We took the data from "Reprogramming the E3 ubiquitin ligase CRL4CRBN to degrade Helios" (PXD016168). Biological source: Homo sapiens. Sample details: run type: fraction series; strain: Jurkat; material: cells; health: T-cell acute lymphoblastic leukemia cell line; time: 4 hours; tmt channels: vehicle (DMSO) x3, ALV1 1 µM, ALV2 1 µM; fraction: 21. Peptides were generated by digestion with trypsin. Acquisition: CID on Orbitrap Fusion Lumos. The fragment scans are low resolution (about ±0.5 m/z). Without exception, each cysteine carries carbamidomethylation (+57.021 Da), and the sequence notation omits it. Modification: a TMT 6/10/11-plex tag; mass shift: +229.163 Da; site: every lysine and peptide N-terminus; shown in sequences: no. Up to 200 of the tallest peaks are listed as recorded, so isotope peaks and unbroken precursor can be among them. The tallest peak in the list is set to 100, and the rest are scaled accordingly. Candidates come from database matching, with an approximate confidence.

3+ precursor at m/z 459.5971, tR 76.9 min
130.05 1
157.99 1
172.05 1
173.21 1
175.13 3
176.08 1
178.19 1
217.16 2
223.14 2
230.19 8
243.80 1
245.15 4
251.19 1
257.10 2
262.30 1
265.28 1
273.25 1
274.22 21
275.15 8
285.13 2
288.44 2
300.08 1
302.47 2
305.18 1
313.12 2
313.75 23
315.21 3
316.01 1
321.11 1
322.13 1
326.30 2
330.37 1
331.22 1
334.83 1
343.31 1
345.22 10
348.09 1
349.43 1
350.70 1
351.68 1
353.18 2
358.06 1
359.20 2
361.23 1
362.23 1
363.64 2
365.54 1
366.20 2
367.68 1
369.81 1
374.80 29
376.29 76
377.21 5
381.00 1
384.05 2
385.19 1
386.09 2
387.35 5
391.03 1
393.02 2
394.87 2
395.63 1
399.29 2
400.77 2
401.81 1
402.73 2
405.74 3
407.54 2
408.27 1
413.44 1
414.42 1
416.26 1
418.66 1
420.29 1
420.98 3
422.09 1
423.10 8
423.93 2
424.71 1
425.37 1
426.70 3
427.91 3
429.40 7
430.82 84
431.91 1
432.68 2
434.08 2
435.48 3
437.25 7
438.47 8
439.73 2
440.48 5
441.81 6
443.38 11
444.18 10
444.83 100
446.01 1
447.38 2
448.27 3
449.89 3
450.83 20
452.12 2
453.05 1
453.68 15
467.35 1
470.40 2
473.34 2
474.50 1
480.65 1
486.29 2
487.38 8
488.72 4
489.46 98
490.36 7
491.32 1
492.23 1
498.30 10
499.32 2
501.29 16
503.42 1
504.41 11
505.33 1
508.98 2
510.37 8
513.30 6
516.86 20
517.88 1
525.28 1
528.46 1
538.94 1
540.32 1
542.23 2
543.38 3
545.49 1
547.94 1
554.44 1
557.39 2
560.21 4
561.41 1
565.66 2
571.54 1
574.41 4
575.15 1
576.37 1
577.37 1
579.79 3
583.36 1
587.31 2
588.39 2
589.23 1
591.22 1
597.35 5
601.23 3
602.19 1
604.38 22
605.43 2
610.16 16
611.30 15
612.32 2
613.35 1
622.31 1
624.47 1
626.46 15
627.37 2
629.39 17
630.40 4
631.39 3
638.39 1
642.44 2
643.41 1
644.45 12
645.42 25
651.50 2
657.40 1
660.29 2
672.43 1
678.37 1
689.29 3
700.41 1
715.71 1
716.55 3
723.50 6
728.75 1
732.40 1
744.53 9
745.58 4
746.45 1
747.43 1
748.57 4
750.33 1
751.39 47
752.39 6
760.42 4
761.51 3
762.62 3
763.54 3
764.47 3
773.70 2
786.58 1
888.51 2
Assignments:
y1+ +K 376.29
y2+ +L 489.46
y3+ +H 626.46
y3++ 313.75
y4++ +F 387.35
y6++ +VC 516.86
b1+ +D 345.22
b3+ +VC 604.38
b4+ +F 751.39
b5+ +H 888.51
b5++ 444.83
b6++ +L 501.29
prec-H2O+++ 453.68
y1+ isotope 377.21
y2+ isotope 490.36
b3+ isotope 605.43
y3+ isotope 627.37
b4+ isotope 752.39
Peptide matches:
1. DVCFHLK, firm
Modified residues: only the fixed ones
Molecular formula: C57[13C]8H103N13[15N]2O15S
Calculated mass: 1375.7688 Da
Share of listed intensity explained: 43%
Species: Homo sapiens